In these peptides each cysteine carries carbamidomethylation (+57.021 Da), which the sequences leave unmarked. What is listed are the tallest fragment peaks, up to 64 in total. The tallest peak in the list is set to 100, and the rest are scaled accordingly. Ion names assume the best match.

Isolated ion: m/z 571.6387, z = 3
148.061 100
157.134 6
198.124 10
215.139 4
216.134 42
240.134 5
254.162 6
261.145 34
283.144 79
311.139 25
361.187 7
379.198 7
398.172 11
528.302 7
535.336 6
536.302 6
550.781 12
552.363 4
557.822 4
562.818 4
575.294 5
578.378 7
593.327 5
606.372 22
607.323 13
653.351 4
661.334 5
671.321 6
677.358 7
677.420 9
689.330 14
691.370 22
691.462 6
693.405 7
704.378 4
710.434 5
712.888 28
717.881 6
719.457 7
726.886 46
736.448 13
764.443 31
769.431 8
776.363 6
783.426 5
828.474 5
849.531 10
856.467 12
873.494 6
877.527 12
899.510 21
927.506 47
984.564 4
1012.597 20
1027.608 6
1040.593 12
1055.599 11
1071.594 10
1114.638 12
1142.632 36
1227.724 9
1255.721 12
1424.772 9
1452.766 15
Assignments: 148.061 is y1 +E, 261.145 is y2 +L, 311.139 is b2 +FY, 398.172 is b3 +S, 689.330 is b5 +KY, 776.363 is b6 +S, 550.781 is b9^2 +APR, 607.323 is b10^2 +L, 691.370 is b12^2 +PA, 1452.766 is b13 +A, 726.886 is b13^2, 783.426 is b14^2 +L, 671.321 is b5-18, 717.881 is b13-18^2, 283.144 is a2, 661.334 is a5, 1424.772 is a13, 198.124 is int. SK-18, 216.134 is int. SK, 240.134 is int. PAA, 254.162 is int. PR, 361.187 is int. YSK-18, 379.198 is int. YSK, 535.336 is int. PRLPA, 606.372 is int. PRLPAA
Interpretation: FYSKYSAPRLPAALE 99%
Mods: none | Elemental formula: C81H121N19O22 | Calculated monoisotopic mass: 1711.8934 Da | Mass error: +0.5 ppm | Bonds covered: 9 of 14 | Measured neutral mass: 1711.894 Da | Order not fixed by the main ion series: F1-Y2, K4-Y5, A7-R9, P11-A12

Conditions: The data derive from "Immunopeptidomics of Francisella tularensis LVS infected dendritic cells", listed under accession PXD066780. No protease digestion was performed before the peptides were measured. Measurements were performed with Q Exactive as the instrument.